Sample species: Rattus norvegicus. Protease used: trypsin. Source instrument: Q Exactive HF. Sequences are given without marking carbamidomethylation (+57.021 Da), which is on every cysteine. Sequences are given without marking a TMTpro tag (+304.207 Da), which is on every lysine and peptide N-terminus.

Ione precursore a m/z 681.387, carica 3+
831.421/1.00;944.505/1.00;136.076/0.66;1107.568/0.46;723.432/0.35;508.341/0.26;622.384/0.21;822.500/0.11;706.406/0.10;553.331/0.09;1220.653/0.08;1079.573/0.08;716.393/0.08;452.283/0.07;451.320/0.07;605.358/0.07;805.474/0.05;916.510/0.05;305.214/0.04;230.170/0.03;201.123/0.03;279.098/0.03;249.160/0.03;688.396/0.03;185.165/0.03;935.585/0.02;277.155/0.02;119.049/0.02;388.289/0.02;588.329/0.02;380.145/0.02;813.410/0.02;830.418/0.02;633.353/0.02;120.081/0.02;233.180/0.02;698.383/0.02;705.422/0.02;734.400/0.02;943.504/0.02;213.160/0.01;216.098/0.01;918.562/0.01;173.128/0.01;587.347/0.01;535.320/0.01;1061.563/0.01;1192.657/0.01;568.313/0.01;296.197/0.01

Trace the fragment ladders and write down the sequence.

Precursor: m/z 681.387; charge: 3+; neutral mass: 2041.139 Da.

For the y series, read from the C-terminus and start from water plus a proton (19.018):
y1 451.320: +432.302 = K(+304.21)
y2 508.341: +57.021 = G
y3 622.384: +114.043 = N
y4 723.432: +101.048 = T
y5 822.500: +99.068 = V
y6 935.585: +113.085 = L/I
From the last y ion to the intact peptide (MH+): 1106.56 = a gap, not read here

b series (read from the N-terminus; start 1.007, a proton):
b1 452.283: +451.276 = F with the terminal +304.21
b2 553.331: +101.048 = T
b3 716.393: +163.062 = Y
b4 831.421: +115.028 = D
b5 944.505: +113.084 = L/I
b6 1107.568: +163.063 = Y
b7 1220.653: +113.085 = L/I

Assigned peptide FTYDLYLVTNGK, theoretical mass 2041.138 Da. The ladders do not distinguish L from I.

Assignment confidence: confident
Fragment matches:
mz,ion
451.32,y1
508.34,y2
622.38,y3
723.43,y4
822.50,y5
935.59,y6
452.28,b1
553.33,b2
716.39,b3
831.42,b4
944.51,b5
1107.57,b6
1220.65,b7
605.36,y3-NH3
705.42,y4-H2O
706.41,y4-NH3
805.47,y5-NH3
918.56,y6-NH3
535.32,b2-H2O
698.38,b3-H2O
813.41,b4-H2O
688.40,a3
916.51,a5
1079.57,a6
1192.66,a7
173.13,int(VT-CO)
185.17,int(LV-CO)
201.12,int(VT)
213.16,int(LV)
216.10,int(TN)
249.16,int(LY-CO)
277.16,int(LY)
279.10,int(YD)
380.15,int(TYD)
120.08,imm F
136.08,imm Y
305.21,tag ion